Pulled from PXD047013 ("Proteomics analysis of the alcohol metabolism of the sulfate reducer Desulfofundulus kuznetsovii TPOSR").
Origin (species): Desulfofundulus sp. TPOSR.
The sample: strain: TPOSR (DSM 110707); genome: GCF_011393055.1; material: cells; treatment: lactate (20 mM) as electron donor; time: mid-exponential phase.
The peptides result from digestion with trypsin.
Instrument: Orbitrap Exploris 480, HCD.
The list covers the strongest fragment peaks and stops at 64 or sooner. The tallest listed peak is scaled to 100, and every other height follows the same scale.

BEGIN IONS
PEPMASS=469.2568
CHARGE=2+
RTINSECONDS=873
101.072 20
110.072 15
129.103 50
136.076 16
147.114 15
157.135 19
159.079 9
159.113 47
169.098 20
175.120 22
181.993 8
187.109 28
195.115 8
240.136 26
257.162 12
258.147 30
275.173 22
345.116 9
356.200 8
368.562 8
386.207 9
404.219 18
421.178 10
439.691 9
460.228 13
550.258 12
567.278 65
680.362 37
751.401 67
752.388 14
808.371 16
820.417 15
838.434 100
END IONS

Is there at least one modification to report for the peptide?
The answer is no.

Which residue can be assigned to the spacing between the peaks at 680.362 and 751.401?
The two peaks differ by 71.039; this matches alanine (A), residue mass 71.037.

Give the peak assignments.
101.072 immonium Q, 129.103 y1-H2O+, 136.076 immonium Y, 147.114 y1+, 159.079 int. SA, 159.113 a2+, 169.098 b2-H2O+, 187.109 b2+, 240.136 b3-H2O+, 257.162 y2-H2O+, 258.147 b3+, 275.173 y2+, 386.207 y3-H2O+, 404.219 y3+, 550.258 y4-NH3+, 567.278 y4+, 680.362 y5+, 751.401 y6+, 820.417 y7-H2O+, 838.434 y7+

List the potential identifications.
VSAIYEQK, near certain, 99%

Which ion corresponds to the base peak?
The signal at m/z 838.434 is annotated y7+: the last 7 residues (SAIYEQK), charge 1+.